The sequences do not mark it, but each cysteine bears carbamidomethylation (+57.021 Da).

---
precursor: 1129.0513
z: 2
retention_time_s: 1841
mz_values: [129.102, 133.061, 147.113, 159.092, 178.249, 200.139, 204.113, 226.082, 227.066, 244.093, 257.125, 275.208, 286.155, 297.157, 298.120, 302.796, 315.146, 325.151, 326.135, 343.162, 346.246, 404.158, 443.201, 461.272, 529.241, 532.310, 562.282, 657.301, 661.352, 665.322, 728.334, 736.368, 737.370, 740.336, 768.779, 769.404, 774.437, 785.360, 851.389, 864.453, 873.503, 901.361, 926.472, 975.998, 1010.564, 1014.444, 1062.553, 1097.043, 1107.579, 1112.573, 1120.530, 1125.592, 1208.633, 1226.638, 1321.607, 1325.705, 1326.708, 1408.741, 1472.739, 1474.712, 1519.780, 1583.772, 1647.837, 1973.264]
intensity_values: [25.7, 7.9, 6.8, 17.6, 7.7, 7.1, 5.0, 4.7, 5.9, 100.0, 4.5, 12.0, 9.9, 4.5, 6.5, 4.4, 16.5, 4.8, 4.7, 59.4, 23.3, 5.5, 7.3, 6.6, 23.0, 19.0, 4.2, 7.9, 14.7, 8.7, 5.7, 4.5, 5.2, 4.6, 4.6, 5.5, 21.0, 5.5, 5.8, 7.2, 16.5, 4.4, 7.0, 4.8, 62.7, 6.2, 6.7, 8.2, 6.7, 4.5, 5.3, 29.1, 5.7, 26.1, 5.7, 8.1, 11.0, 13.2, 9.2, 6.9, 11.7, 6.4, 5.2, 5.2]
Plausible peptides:
#1 DQVWQQM[+15.9949]VTN[+0.9840]HVLEADAKK [confident]
Mass error: +1.6 ppm | Matched intensity: 79% | Observed mass: 2256.088 Da
Identified fragments:
147.11  y1+ +K
275.21  y2+ +K
346.25  y3+ +A
461.27  y4+ +D
532.31  y5+ +A
661.35  y6+ +E
774.44  y7+ +L
873.50  y8+ +V
1010.56  y9+ +H
1125.59  y10+ +N[+0.9840]
1226.64  y11+ +T
1325.71  y12+ +V
1472.74  y13+ +M[+15.9949]
244.09  b2+ +DQ
343.16  b3+ +V
529.24  b4+ +W
657.30  b5+ +Q
785.36  b6+ +Q
129.10  y1-H2O+
1107.58  y10-H2O+
1208.63  y11-H2O+
1408.74  y13-CH4SO+
1583.77  y14-NH3+
226.08  b2-H2O+
227.07  b2-NH3+
325.15  b3-H2O+
326.14  b3-NH3+
1014.44  b8-NH3+
1120.53  p-NH3++
200.14  int. AK
257.13  int. QQ
286.16  int. VW
315.15  int. WQ
404.16  int. QQM[+15.9949]
443.20  int. WQQ
159.09  immonium W
1326.71  y12+ isotope

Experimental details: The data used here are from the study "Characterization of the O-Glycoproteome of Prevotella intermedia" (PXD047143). The sample was sourced from Prevotella intermedia ATCC 25611 = DSM 20706. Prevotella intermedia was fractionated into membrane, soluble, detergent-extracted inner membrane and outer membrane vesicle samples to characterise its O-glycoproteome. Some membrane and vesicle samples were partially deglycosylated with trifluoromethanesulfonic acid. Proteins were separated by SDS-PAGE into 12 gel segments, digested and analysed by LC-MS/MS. Sample details: strain: ATCC 25611. Digested with trypsin. The spectra were recorded on Orbitrap Fusion Lumos.